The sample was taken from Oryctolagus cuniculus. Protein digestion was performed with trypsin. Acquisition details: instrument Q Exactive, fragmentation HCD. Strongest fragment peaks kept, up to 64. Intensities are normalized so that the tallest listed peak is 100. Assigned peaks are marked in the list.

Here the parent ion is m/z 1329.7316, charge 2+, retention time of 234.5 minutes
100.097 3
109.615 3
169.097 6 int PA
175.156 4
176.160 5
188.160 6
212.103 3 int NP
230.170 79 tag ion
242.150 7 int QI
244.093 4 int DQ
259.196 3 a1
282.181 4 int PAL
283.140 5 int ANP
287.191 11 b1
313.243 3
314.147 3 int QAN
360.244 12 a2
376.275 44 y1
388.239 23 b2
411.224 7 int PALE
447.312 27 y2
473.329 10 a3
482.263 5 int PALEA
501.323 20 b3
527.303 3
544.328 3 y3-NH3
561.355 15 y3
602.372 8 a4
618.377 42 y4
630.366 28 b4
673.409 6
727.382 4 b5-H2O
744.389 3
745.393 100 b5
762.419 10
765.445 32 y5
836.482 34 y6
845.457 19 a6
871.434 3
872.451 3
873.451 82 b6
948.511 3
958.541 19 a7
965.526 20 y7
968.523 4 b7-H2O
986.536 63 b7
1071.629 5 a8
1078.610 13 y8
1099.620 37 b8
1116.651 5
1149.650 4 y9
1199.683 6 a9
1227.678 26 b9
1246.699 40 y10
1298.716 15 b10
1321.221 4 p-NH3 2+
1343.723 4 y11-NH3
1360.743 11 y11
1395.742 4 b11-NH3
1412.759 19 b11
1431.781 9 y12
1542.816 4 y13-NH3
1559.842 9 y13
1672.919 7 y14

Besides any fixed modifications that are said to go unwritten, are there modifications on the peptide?
Yes, the following: a TMT 6/10/11-plex tag on the N-terminus and a TMT 6/10/11-plex tag on K21.

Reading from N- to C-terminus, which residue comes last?
Lysine (K)

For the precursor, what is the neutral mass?
The calculation (m/z − 1.00728) × 2 returns 2657.449 Da.

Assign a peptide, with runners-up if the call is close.
1) [TMT6plex]-GTLEDQIIQANPALEAFGNAK[TMT6plex], probability 99%